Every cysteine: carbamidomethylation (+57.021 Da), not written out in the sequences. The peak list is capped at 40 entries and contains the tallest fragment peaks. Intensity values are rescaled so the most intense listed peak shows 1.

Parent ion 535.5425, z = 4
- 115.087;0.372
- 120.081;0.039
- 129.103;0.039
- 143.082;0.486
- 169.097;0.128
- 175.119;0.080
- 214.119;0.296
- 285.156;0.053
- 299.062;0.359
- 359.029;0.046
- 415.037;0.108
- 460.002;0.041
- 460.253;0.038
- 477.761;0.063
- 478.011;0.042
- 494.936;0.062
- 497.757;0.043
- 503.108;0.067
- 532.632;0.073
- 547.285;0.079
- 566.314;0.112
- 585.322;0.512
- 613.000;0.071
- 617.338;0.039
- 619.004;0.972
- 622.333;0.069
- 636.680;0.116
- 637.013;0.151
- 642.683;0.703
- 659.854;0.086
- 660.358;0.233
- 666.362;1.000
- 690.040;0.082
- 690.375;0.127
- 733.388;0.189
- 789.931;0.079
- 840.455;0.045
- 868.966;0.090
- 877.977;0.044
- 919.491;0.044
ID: AAAATGTIFTFRSARLNSQR
Probability: 99%
Runners-up: none in contention
Precursor error: +3.0 ppm | Matched intensity: 77% | Source protein: Plasma serine protease inhibitor (SERPINA5, P05154) | Measured neutral mass: 2138.141 Da | Order taken from the database: F9-R15, L16-S18
Fragment matches:
666.362 → y18^3+
619.004 → y16^3+
642.683 → y17^3+
585.322 → y15^3+
143.082 → b2
115.087 → a2
214.119 → b3
733.388 → y12-NH3^2+
690.375 → y19^3+ iso1
566.314 → y14^3+
868.966 → y15-NH3^2+
659.854 → y11-NH3^2+
690.040 → y19^3+
175.119 → y1
789.931 → y13-NH3^2+
532.632 → y13^3+
613.000 → b18^3+
494.936 → y12^3+
285.156 → b4
840.455 → y14-NH3^2+
919.491 → y16-NH3^2+
617.338 → y5
120.081 → immonium F

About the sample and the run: The sample is from Homo sapiens. Proteins were digested with trypsin. These are HCD spectra.